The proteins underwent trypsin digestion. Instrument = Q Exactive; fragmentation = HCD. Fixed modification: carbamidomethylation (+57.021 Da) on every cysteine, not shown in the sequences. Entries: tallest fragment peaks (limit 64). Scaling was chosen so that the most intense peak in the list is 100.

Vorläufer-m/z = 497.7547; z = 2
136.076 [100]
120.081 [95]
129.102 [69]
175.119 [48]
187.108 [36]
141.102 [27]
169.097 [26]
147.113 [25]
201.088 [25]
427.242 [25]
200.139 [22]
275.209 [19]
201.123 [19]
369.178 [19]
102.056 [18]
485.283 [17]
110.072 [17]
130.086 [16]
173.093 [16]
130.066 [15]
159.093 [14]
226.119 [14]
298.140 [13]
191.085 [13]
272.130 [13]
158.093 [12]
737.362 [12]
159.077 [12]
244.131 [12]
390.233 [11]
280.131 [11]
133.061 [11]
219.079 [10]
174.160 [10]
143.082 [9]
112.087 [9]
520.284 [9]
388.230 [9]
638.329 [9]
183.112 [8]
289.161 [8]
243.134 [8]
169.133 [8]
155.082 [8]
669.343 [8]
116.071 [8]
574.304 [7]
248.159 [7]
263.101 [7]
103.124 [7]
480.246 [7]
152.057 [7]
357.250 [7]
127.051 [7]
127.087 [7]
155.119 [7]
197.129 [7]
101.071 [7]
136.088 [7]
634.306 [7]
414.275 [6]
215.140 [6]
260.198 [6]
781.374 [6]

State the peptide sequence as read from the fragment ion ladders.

Taking the precursor at m/z 497.7547 with its charge of 2+, we get a neutral mass of 993.495 Da.

Stepping through the y ions from the C-terminus, beginning from water plus a proton (19.018):
y1 147.113: +128.095 = K
y2 260.198: +113.085 = L/I
y3 357.250: +97.052 = P
y4 414.275: +57.025 = G
y5 574.304: +160.029 = C(+57.02)
y6 737.362: +163.058 = Y
Gap from the last y ion to MH+: 257.14 = a gap consistent with E + K, or R + T

Reading, N- to C-terminus: [257.14]YCGPLK (unresolved stretches are given as masses). Read L as L or I.

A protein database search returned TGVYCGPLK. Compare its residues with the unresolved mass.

- TGV: calculated 257.138, observed 257.14
Its calculated mass is 993.495 Da, and the precursor gives 993.495.

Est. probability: 99%
Matched peaks: 129.102 (y1-18), 130.086 (y1-17), 136.076 (Imm-Y), 147.113 (y1), 159.077 (b2), 260.198 (y2), 357.250 (y3), 414.275 (y4), 574.304 (y5), 737.362 (y6)